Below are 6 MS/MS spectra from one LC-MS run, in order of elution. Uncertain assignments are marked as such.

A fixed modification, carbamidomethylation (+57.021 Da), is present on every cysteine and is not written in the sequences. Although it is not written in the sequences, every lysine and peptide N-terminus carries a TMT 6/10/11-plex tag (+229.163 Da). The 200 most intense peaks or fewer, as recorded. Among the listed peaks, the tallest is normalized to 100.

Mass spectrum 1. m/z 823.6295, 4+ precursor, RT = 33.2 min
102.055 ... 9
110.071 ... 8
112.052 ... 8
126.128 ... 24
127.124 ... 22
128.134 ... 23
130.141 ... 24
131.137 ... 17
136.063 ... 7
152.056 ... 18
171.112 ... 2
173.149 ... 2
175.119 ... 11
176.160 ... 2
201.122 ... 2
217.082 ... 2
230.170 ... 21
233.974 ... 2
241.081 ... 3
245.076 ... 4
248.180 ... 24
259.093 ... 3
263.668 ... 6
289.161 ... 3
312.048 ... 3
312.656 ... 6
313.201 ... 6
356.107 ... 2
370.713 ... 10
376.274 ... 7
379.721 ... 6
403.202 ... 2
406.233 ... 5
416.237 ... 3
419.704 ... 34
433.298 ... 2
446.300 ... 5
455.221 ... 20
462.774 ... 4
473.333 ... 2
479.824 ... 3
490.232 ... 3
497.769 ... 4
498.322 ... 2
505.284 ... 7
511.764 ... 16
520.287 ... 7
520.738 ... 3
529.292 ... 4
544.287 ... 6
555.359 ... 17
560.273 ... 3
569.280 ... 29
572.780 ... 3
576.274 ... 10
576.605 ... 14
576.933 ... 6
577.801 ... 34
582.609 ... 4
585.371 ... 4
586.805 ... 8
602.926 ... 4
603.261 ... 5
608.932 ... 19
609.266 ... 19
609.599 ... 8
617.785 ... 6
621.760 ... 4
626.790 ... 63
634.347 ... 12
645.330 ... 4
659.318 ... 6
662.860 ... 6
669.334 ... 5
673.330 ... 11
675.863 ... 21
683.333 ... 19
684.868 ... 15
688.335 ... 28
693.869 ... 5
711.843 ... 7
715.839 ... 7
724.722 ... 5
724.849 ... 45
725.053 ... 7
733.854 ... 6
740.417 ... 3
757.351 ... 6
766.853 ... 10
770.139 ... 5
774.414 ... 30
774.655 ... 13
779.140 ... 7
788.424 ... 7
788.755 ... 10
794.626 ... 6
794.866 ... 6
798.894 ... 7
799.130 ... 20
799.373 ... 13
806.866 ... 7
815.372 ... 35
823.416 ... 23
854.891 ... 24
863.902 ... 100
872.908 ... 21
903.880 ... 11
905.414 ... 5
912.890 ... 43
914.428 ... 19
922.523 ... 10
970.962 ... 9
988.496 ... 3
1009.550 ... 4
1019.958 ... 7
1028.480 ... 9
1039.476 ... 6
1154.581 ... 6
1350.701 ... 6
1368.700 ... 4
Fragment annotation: 863.902 (y18-H3PO4 2+); 626.790 (b9 2+); 724.849 (b11-H2O 2+); 912.890 (y18 2+); 815.372 (y17-H3PO4 2+); 577.801 (b9-H3PO4 2+); 419.704 (b5 2+); 569.280 (b8 2+); 688.335 (y7); 126.128 (tag reporter); 130.141 (tag reporter); 128.134 (tag reporter); 127.124 (tag reporter); 230.170 (whole tag); 455.221 (b6 2+); 609.266 (y18 3+ isotope); 914.428 (y19-H3PO4 2+); 683.333 (b10 2+); 608.932 (y18 3+); 131.137 (tag reporter); 511.764 (b7 2+); 684.868 (b11-H3PO4 2+); 634.347 (b10-H3PO4 2+); 175.119 (y1); 903.880 (y18-H2O 2+); 370.713 (b5-H3PO4 2+); 766.853 (y16-H3PO4 2+); 102.055 (E immonium); 1028.480 (y21-H3PO4 2+); 970.962 (y20-H3PO4 2+); 609.599 (y18 3+ 2nd isotope); 520.287 (b8-H3PO4 2+); 1019.958 (y20 2+); 617.785 (b9-H2O 2+); 313.201 (b4-H3PO4 2+); 733.854 (b11 2+); 263.668 (b3-H3PO4 2+); 312.656 (b3 2+); 757.351 (y8-H3PO4); 406.233 (b6-H3PO4 2+); 621.760 (y12 2+); 462.774 (b7-H3PO4 2+); 572.780 (y12-H3PO4 2+); 490.232 (y5); 740.417 (b5-H3PO4); 560.273 (b8-H2O 2+); 289.161 (y3); 403.202 (y4); 217.082 (ES internal)
ID: ARS(ph)VDALDDLTPPSTAESGSRS(ph)PTSNGGR as its M+1 isotope (0.85); alternatively ARS(ph)VDALDDLTPPSTAESGS(ph)RSPTSNGGR as its M+1 isotope (0.05); alternatively ARS(ph)VDALDDLTPPSTAES(ph)GSRSPTSNGGR as its M+1 isotope (0.05)
The site of the modification is ambiguous.
Source protein: Lipolysis-stimulated lipoprotein receptor (LSR, Q86X29)

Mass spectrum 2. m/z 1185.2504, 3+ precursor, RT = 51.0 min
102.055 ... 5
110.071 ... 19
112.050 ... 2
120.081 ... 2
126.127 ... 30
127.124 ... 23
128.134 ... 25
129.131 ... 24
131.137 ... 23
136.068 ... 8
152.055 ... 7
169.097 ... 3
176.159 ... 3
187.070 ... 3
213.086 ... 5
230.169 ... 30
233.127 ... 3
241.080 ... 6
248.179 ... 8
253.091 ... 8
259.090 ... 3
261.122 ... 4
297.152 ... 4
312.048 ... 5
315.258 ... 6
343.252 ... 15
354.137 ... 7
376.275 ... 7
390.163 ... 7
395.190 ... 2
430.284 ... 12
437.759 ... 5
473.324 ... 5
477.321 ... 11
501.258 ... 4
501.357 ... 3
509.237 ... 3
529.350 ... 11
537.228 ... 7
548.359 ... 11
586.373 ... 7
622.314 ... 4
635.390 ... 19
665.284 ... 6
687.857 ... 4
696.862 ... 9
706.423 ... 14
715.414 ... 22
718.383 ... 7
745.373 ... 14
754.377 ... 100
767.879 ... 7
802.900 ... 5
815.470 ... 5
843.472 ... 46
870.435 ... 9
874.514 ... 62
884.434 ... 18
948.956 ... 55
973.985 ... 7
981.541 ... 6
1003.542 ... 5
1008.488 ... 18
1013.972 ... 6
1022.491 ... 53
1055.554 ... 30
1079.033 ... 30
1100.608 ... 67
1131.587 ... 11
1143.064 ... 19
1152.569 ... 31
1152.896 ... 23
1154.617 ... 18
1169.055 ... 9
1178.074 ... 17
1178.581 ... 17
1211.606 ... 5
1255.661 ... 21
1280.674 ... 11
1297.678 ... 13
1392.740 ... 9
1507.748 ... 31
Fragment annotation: 754.377 (b12 2+); 1100.608 (y9); 874.514 (y7); 948.956 (b15 2+); 1022.491 (b16 2+); 843.472 (b6); 1507.748 (b12); 126.127 (tag reporter); 1079.033 (b17 2+); 230.169 (whole tag); 1055.554 (b8); 128.134 (tag reporter); 129.131 (tag reporter); 131.137 (tag reporter); 127.124 (tag reporter); 715.414 (b5); 1255.661 (b10); 110.071 (H immonium); 635.390 (y4); 1143.064 (b18 2+); 1154.617 (b9); 884.434 (b14 2+); 343.252 (b1); 706.423 (y5); 745.373 (b12-H2O 2+); 1297.678 (y11-H3PO4); 430.284 (b2); 548.359 (y3); 477.321 (y2); 529.350 (b3); 1392.740 (b11); 696.862 (b11 2+); 253.091 (HD internal); 354.137 (THD internal); 390.163 (PYE internal); 586.373 (b4); 537.228 (PYEF internal); 665.284 (PDVTHD internal); 1013.972 (b16-NH3 2+); 315.258 (a1); 437.759 (y7 2+); 213.086 (PD internal); 802.900 (b13 2+); 102.055 (y1-H2O); 261.122 (PY internal); 687.857 (b11-H2O 2+); 233.127 (PY-CO internal); 169.097 (PA internal); 187.070 (GE internal); 501.357 (a3); 120.081 (F immonium); 395.190 (PEPA internal)
ID: LSVGEQPDVTHDPYEFLQS(ph)PEPAASAKT as its M+2 isotope (0.99)
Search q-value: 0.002; Source protein: Bromodomain-containing protein 9 (BRD9, Q9H8M2)

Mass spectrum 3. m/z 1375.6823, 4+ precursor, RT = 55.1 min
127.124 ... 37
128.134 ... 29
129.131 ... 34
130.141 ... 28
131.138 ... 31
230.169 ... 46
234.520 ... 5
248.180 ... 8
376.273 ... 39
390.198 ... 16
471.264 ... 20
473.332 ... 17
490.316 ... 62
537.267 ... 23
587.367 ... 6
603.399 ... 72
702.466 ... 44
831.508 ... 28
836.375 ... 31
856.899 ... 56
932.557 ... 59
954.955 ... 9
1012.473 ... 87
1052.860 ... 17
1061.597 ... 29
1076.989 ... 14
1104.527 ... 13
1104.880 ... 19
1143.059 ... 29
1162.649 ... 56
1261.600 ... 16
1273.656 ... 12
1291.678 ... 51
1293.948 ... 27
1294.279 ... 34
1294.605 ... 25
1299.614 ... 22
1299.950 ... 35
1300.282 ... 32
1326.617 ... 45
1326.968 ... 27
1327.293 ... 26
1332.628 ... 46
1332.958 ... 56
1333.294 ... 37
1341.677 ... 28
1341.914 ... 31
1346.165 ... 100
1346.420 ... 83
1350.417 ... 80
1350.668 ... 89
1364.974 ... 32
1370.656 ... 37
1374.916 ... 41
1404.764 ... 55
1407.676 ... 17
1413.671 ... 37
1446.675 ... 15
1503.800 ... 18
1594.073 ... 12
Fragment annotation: 1012.473 (b13 2+); 603.399 (y3); 490.316 (y2); 932.557 (y6); 856.899 (b10 2+); 1162.649 (y8); 1404.764 (y10); 1291.678 (y9); 230.169 (whole tag); 702.466 (y4); 376.273 (y1); 127.124 (tag reporter); 129.131 (tag reporter); 131.138 (tag reporter); 836.375 (b5); 1061.597 (y7); 128.134 (tag reporter); 130.141 (tag reporter); 831.508 (y5); 537.267 (b2); 390.198 (b1); 1076.989 (b14 2+); 954.955 (b12 2+)
ID: CFPSDETCEKPVDETTKLTQTS(ph)STEQLNVLETETEVLNK as its M+2 isotope (0.20); alternatively CFPSDETCEKPVDETTKLTQTSS(ph)TEQLNVLETETEVLNK as its M+2 isotope (0.20); alternatively CFPSDETCEKPVDETTKLT(ph)QTSSTEQLNVLETETEVLNK as its M+2 isotope (0.10); alternatively CFPSDETCEKPVDETTKLTQT(ph)SSTEQLNVLETETEVLNK as its M+2 isotope (0.10)
The site of the modification is ambiguous.

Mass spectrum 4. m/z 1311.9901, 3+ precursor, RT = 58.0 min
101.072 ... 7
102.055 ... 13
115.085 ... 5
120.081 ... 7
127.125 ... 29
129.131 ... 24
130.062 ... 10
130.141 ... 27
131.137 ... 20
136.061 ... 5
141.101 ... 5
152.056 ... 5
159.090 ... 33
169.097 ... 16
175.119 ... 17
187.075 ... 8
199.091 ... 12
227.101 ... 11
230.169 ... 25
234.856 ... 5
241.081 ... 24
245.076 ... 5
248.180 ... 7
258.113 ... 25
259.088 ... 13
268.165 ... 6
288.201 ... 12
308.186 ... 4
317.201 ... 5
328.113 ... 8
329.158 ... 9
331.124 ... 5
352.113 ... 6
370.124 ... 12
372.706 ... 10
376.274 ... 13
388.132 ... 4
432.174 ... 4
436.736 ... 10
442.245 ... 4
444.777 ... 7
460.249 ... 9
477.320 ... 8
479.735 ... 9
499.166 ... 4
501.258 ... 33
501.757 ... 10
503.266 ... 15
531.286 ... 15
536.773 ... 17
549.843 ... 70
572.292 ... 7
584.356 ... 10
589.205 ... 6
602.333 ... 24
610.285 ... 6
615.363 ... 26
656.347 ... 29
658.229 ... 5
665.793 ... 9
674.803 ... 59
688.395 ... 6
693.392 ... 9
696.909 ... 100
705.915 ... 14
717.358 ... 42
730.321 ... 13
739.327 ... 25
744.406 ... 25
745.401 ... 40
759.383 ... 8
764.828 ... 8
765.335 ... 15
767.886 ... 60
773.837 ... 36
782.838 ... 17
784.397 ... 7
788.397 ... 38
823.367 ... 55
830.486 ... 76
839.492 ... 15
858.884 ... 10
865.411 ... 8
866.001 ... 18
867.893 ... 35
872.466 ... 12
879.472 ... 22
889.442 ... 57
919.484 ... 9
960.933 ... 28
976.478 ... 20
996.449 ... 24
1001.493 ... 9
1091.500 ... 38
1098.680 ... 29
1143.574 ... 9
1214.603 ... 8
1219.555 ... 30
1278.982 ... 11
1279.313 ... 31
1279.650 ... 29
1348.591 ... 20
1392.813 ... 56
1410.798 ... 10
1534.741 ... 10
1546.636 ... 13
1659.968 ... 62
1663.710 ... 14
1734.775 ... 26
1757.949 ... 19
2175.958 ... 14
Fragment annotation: 696.909 (y10-H3PO4 2+); 830.486 (y13-H3PO4 2+); 549.843 (y7 2+); 1659.968 (y13-H3PO4); 889.442 (b7); 1392.813 (y10-H3PO4); 717.358 (b5); 788.397 (b6); 1091.500 (b9); 159.090 (W immonium); 1279.313 (p-H3PO4 3+ isotope); 1219.555 (b10); 1098.680 (y7); 1279.650 (p-H3PO4 3+ 2nd isotope); 127.125 (tag reporter); 130.141 (tag reporter); 1734.775 (b15); 230.169 (whole tag); 129.131 (tag reporter); 602.333 (b4); 879.472 (y13 2+); 1348.591 (b11); 976.478 (b8); 131.137 (tag reporter); 1757.949 (y13); 866.001 (y14-H3PO4 2+); 175.119 (y1); 169.097 (AP internal); 531.286 (y4); 503.266 (b3); 102.055 (E immonium); 288.201 (y2); 1278.982 (p-H3PO4 3+); 584.356 (y8-H3PO4 2+); 329.158 (AWA internal); 101.072 (Q immonium); 444.777 (y5 2+); 268.165 (PAV internal); 141.101 (AP-CO internal); 331.124 (SDQ internal); 317.201 (b1); 442.245 (AWAL internal); 432.174 (TSDQ internal)
ID: SGEVDATSDQEESVAWALAPAVPQS(ph)PLKNELR as its M+1 isotope (0.99)
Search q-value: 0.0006; Source protein: Holliday junction recognition protein (HJURP, Q8NCD3)

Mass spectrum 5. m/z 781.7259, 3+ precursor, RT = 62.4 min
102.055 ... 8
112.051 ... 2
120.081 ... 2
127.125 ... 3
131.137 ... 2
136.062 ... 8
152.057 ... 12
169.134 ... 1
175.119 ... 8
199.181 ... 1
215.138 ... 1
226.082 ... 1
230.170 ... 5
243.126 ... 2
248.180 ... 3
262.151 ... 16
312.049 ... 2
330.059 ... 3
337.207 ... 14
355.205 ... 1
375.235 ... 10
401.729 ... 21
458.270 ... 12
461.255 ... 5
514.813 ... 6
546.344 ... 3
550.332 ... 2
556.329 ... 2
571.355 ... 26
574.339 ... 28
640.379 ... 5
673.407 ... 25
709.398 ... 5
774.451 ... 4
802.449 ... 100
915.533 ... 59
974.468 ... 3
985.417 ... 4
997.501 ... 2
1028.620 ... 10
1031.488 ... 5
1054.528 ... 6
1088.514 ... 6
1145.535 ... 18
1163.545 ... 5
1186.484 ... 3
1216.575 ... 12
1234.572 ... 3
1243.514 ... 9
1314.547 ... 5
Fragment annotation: 802.449 (b6); 915.533 (b7); 574.339 (b4); 571.355 (y5); 673.407 (b5); 1145.535 (y12-H3PO4); 262.151 (y2); 1216.575 (y13-H3PO4); 1028.620 (b8); 375.235 (y3); 1243.514 (y12); 102.055 (E immonium); 175.119 (y1); 1088.514 (y11-H3PO4); 640.379 (y6-H3PO4); 1314.547 (y13); 461.255 (b3); 230.170 (whole tag); 1031.488 (y10-H3PO4); 774.451 (a6); 985.417 (y8); 127.125 (tag reporter); 974.468 (y9-H3PO4); 546.344 (a4); 1186.484 (y11); 131.137 (tag reporter); 556.329 (b4-H2O)
ID: SGSIVELIAGGGSSCS(ph)PVLSR as its M+1 isotope (0.98)
Source protein: Huntingtin (HTT, P42858)

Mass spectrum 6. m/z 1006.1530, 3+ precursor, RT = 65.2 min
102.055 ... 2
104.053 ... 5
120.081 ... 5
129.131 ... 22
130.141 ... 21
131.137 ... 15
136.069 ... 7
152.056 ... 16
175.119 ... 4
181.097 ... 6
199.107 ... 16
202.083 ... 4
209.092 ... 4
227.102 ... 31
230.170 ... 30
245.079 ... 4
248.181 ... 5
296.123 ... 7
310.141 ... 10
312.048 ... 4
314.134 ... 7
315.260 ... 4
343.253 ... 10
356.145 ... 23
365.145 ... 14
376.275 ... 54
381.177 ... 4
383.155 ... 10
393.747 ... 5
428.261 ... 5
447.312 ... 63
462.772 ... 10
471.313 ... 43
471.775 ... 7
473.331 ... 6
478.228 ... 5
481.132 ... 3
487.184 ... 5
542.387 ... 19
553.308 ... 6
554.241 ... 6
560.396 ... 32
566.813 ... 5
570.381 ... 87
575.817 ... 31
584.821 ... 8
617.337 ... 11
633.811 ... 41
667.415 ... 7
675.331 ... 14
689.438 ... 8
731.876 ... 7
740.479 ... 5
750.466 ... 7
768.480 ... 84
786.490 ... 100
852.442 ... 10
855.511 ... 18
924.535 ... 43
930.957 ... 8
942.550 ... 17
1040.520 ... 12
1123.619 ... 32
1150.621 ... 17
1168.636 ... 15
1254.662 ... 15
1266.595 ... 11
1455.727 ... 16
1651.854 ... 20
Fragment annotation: 786.490 (y5); 570.381 (b3); 768.480 (b5); 447.312 (y2); 376.275 (y1); 471.313 (b2); 633.811 (y9 2+); 1123.619 (b8); 560.396 (y3); 227.102 (PE internal); 230.170 (whole tag); 356.145 (PEE internal); 129.131 (tag reporter); 130.141 (tag reporter); 1651.854 (b13-H3PO4); 542.387 (a3); 855.511 (y6-H3PO4); 942.550 (y7-H3PO4); 1455.727 (b11); 199.107 (PT internal); 1168.636 (y9-H3PO4); 1254.662 (b9); 131.137 (tag reporter); 675.331 (y10-H3PO4 2+); 1040.520 (y7); 343.253 (b1); 584.821 (y9-H3PO4 2+); 689.438 (y4); 296.123 (PES-H2O internal); 750.466 (b5-H2O); 731.876 (y11-H3PO4 2+); 314.134 (PES internal); 471.775 (y7-H3PO4 2+); 554.241 (PTPEE internal); 181.097 (PT-H2O internal); 487.184 (PEEM internal); 428.261 (y6-H3PO4 2+); 104.053 (M immonium); 393.747 (y5 2+); 202.083 (SN internal); 315.260 (a1); 209.092 (PE-H2O internal); 481.132 (PESS(ph) internal); 102.055 (E immonium)
ID: LQVPTPEEMSNLT(ph)PESS(ph)PELAK as its M+1 isotope (0.98)
Source protein: Serine/threonine-protein kinase BRSK2 (BRSK2, Q8IWQ3)

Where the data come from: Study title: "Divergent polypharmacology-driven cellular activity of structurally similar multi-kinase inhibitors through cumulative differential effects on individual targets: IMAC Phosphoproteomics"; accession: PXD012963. Sample source (organism): Homo sapiens. Recorded for this sample: strain: NCI-H1155; material: cells; health: lung cancer cell line; dose: 1 µM; time: 3 h; extract: IMAC phosphopeptide enrichment; tmt channels: DMSO vehicle, foretinib, cabozantinib (duplicates each). Proteolysis: trypsin. Instrument = Q Exactive.